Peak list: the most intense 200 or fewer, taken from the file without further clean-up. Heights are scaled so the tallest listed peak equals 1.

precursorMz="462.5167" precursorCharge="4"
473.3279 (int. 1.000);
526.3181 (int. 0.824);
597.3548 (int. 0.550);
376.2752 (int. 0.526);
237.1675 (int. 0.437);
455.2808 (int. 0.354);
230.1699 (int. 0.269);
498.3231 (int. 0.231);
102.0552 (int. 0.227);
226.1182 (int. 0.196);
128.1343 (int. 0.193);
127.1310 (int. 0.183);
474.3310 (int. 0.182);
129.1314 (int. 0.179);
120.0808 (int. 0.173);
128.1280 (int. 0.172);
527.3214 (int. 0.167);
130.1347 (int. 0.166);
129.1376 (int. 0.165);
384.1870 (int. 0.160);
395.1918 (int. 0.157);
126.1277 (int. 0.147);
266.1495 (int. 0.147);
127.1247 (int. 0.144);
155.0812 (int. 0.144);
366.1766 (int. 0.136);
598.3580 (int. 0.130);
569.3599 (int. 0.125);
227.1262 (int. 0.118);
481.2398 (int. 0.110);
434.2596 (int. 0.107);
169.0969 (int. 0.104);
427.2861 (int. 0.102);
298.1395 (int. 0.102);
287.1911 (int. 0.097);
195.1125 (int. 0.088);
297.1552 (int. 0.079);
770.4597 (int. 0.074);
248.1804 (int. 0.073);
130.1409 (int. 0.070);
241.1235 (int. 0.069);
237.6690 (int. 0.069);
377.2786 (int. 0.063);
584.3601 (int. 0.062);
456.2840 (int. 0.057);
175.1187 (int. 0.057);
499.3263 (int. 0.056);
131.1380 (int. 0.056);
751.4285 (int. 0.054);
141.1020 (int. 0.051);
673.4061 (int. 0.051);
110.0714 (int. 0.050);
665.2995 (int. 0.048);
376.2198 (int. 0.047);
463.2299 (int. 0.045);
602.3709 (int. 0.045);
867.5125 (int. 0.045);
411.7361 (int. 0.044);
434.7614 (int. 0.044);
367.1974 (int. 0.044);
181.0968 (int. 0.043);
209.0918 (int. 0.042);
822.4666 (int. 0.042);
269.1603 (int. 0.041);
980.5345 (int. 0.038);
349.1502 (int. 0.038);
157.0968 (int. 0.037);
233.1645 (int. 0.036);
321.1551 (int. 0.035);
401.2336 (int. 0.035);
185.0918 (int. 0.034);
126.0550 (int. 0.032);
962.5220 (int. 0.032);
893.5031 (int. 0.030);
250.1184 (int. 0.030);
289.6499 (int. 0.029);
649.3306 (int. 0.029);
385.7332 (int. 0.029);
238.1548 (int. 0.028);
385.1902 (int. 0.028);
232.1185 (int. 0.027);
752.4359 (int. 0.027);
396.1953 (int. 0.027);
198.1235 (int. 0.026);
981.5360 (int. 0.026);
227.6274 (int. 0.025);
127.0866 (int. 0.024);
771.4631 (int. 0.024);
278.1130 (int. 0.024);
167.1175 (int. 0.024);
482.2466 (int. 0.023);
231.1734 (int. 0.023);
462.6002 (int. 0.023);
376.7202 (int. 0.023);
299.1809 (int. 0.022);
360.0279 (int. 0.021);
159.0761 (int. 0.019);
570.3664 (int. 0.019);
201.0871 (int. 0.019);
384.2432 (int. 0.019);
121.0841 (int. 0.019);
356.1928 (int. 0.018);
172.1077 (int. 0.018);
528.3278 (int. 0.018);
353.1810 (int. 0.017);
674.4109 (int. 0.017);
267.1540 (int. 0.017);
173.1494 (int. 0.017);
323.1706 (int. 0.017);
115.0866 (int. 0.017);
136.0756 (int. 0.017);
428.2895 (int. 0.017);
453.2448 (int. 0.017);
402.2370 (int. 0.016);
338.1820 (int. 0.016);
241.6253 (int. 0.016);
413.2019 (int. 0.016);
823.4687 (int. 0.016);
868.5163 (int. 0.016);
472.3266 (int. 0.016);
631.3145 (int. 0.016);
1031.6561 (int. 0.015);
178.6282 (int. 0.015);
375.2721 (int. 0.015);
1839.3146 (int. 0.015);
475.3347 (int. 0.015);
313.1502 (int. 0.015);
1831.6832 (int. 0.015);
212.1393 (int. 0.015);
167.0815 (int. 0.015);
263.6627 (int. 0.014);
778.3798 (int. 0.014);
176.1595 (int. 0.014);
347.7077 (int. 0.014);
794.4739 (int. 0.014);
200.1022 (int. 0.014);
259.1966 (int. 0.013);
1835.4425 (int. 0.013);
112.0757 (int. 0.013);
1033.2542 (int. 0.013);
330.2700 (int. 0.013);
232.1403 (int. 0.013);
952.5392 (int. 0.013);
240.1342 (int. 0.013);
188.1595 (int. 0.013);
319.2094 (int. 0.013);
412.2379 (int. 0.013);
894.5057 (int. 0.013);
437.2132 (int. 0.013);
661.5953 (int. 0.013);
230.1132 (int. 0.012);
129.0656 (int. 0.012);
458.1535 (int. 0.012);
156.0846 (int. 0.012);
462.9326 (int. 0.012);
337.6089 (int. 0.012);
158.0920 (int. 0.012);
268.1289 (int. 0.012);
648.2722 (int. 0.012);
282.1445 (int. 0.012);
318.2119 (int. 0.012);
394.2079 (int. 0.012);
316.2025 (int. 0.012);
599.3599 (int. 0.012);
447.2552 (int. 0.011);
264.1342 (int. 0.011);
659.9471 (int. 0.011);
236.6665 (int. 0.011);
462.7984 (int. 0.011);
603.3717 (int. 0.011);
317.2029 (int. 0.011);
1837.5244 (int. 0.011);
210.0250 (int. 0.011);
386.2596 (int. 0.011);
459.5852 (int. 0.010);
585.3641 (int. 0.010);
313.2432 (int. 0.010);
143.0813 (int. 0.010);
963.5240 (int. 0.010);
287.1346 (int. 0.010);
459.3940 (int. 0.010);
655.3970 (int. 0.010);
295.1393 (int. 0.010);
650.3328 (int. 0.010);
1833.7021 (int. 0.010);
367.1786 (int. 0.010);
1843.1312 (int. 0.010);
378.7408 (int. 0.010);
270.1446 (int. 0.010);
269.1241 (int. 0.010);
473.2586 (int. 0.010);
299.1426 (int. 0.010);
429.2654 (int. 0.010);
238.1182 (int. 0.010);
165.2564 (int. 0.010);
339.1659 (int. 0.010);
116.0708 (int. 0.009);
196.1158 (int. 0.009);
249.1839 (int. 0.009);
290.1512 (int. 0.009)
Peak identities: 102.0552 imm. E, 115.0866 internal AA-CO, 126.1277 reporter ion, 127.0866 internal PG-CO, 127.1247 reporter ion, 127.1310 reporter ion, 128.1280 reporter ion, 128.1343 reporter ion, 129.0656 internal GA, 129.1314 reporter ion, 129.1376 reporter ion, 130.1347 reporter ion, 130.1409 reporter ion, 131.1380 reporter ion, 141.1020 internal PA-CO, 143.0813 internal AA, 155.0812 internal PG, 156.0846 internal PG isotope, 157.0968 internal SP-CO, 159.0761 internal AS, 167.0815 internal SP-H2O, 167.1175 internal PP-CO, 169.0969 internal PA, 185.0918 internal SP, 195.1125 internal PP, 196.1158 internal PP isotope, 200.1022 internal GAA, 201.0871 internal AE, 226.1182 internal APG, 230.1132 internal AAS, 230.1699 intact tag, 231.1734 intact tag isotope, 237.1675 y2++, 237.6690 y2++ isotope, 240.1342 internal PAA, 259.1966 a1+, 264.1342 internal SPP-H2O, 266.1495 internal PPA, 267.1540 internal PPA isotope, 282.1445 internal SPP, 287.1346 internal GAAS, 287.1911 b1+, 297.1552 internal AAPG, 298.1395 internal PAE, 299.1426 internal PAE isotope, 353.1810 internal ASPP, 376.2752 y1+, 377.2786 y1+ isotope, 384.1870 internal PGAAS, 384.2432 b2+, 385.1902 internal PGAAS isotope, 385.7332 y5++, 395.1918 internal PPAE, 396.1953 internal PPAE isotope, 427.2861 a3+, 428.2895 a3+ isotope, 434.2596 y6++, 434.7614 y6++ isotope, 455.2808 b3+, 456.2840 b3+ isotope, 473.3279 y2+, 474.3310 y2+ isotope, 475.3347 y2+ 2nd isotope, 481.2398 internal PGAASP, 482.2466 internal PGAASP isotope, 498.3231 a4+, 499.3263 a4+ isotope, 526.3181 b4+, 527.3214 b4+ isotope, 528.3278 b4+ 2nd isotope, 569.3599 a5+, 570.3664 a5+ isotope, 584.3601 y3-H2O+, 585.3641 y3-H2O+ isotope, 597.3548 b5+, 598.3580 b5+ isotope, 599.3599 b5+ 2nd isotope, 602.3709 y3+, 603.3717 y3+ isotope, 655.3970 y4-H2O+, 673.4061 y4+, 674.4109 y4+ isotope, 751.4285 b7+, 752.4359 b7+ isotope, 770.4597 y5+, 771.4631 y5+ isotope, 794.4739 a8+, 822.4666 b8+, 823.4687 b8+ isotope, 867.5125 y6+, 868.5163 y6+ isotope, 893.5031 b9+, 894.5057 b9+ isotope, 952.5392 a10+, 962.5220 b10-H2O+, 963.5240 b10-H2O+ isotope, 980.5345 b10+, 981.5360 b10+ isotope
Proposed sequence: [TMT6plex]-GPAAAPGAASPPAEPK[TMT6plex], 0.99
Modifications: a TMT 6/10/11-plex tag on the N-terminus and a TMT 6/10/11-plex tag on K16
Calculated mass: 1846.0354 Da
Intensity explained: 80%
Protein match: Ubiquilin-2 (Ubqln2, Q9QZM0)
Location: 16-31
Neutral mass: 1846.038 Da

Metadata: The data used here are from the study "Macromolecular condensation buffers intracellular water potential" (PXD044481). Sample source (organism): Mus musculus. Cleavage enzyme: trypsin. Setup: Q Exactive, HCD.